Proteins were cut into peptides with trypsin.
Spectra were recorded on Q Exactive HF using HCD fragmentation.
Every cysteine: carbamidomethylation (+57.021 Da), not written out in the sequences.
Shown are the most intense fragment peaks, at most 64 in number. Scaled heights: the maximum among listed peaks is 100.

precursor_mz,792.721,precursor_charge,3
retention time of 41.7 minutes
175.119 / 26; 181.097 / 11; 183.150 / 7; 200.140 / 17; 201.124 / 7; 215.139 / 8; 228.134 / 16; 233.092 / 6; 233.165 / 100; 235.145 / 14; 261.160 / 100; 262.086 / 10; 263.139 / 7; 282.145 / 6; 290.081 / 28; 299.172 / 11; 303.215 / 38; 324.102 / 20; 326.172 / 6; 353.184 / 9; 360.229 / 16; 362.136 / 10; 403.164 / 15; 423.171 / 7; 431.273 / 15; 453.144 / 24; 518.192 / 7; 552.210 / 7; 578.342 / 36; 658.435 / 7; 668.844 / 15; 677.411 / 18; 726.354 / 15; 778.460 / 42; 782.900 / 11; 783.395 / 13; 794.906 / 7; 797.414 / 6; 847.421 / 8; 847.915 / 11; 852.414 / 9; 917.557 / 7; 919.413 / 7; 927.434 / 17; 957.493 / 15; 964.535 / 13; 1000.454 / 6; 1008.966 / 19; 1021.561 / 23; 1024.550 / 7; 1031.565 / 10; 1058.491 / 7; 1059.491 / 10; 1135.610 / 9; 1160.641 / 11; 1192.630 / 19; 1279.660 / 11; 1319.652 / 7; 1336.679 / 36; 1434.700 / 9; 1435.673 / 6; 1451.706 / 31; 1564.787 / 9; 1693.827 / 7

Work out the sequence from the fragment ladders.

Given a precursor m/z of 792.721 and a charge of 3+, the neutral mass equals 2375.141 Da.

We read the y series from the C-terminus, starting from water plus a proton (19.018):
y1 175.119: +156.101 = R
y2 303.215: +128.096 = K
y3 431.273: +128.058 = Q
y4 578.342: +147.069 = F
y5 677.411: +99.069 = V
y6 778.460: +101.049 = T
y7 964.535: +186.075 = W
y8 1021.561: +57.026 = G
y9 1135.610: +114.049 = N
y10 1192.630: +57.020 = G
y11 1279.660: +87.030 = S
y12 1336.679: +57.019 = G
y13 1451.706: +115.027 = D
y14 1564.787: +113.081 = L/I
y15 1693.827: +129.040 = E
From: last y ion; to: whole peptide (MH+); difference: 682.32 = a gap that this step does not resolve

b fragments, read from the N-terminus, starting with one proton (1.007):
b2 261.160: +260.153 = a gap that fits F + L/I (order open)
b3 360.229: +99.069 = V

Given the precursor mass, the b ion at 360.229 and the y ion at 1693.827 break bonds that are 323.10 apart: a gap that fits C(+57.02) + Y (order open)

The steps fix {260.153}V{323.10}ELDGSGNGWTVFQKR, where a mass stands for residues that they leave open. Each L may be isoleucine.

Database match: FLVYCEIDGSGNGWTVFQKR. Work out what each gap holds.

260.153 Da is FL, whose residues add up to 260.152.
323.10 Da is YC[Carbamidomethyl], whose residues add up to 323.094.
Calculated mass 2375.137 Da; observed 2375.141 Da.

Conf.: confident
Identified fragments: a2 at 233.165, b2 at 261.160, y6 at 778.460, y2 at 303.215, y4 at 578.342, y12 at 1336.679, y13 at 1451.706, int. CE at 290.081, y1 at 175.119, int. YCE at 453.144, y8 at 1021.561, int. YC at 324.102, y10 at 1192.630, y17++ at 1008.966, y5 at 677.411, y16++ at 927.434, b3 at 360.229, y13++ at 726.354, int. CEI at 403.164, y12++ at 668.844, y3 at 431.273, int. VY-CO at 235.145, y14++ M+1 at 783.395, y7 at 964.535, y14++ at 782.900, y11 at 1279.660, y15++ M+1 at 847.915, int. CE-CO at 262.086, y9 at 1135.610, y14 at 1564.787, y15++ at 847.421, int. VYCE at 552.210, int. TV at 201.124, int. CEID at 518.192, y15 at 1693.827, int. VYC at 423.171, y12-NH3 at 1319.652, int. VY at 263.139, y17-NH3++ at 1000.454